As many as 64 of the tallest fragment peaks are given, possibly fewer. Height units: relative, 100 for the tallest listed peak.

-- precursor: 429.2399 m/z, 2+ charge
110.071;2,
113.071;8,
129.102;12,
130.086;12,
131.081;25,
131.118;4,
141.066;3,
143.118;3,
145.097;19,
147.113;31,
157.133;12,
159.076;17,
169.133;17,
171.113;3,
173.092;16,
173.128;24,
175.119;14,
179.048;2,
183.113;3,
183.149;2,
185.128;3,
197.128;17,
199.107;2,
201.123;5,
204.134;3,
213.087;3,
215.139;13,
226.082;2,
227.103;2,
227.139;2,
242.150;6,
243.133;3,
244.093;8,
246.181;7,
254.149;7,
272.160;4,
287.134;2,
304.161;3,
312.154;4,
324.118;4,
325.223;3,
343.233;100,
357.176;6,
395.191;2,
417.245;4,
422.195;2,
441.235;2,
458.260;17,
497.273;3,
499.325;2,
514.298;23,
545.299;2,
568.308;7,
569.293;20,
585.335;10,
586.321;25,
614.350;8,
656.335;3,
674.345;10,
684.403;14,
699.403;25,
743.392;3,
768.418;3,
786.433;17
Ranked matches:
#1 ASLQDPVK, confident, 99%
Modifications: none
Formula: C37H64N10O13
Calculated mass: 856.4654 Da
Precursor mass error: -0.2 ppm
Share of listed intensity explained: 67%
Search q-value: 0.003
Measured neutral mass: 856.465 Da
Residues whose order the peaks leave open: none
Labelled peaks:
129.102,y1-H2O
130.086,y1-NH3
131.081,a2
141.066,b2-H2O
147.113,y1
159.076,b2
169.133,PV-CO internal
173.128,SL-CO internal
183.113,SL-H2O internal
197.128,PV internal
201.123,SL internal
213.087,DP internal
242.150,LQ internal
244.093,QD internal
246.181,y2
254.149,b3-H2O
272.160,b3
312.154,DPV internal
325.223,y3-H2O
343.233,y3
357.176,LQD internal
441.235,y4-NH3
458.260,y4
568.308,y5-H2O
569.293,y5-NH3
586.321,y5
699.403,y6
768.418,y7-H2O
786.433,y7

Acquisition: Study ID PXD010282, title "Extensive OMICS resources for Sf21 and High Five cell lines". Species listed for the study: Spodoptera frugiperda and Trichoplusia ni. Recorded for this sample: strain: Sf21; material: cells; extract: tryptic peptides, high pH reversed-phase prefractionated; method: MaxQuant Andromeda peak list, HCD FTMS. Protease used: trypsin. These are deconvoluted peaks, so an ion of higher charge, the precursor included, can appear at its 1+ m/z.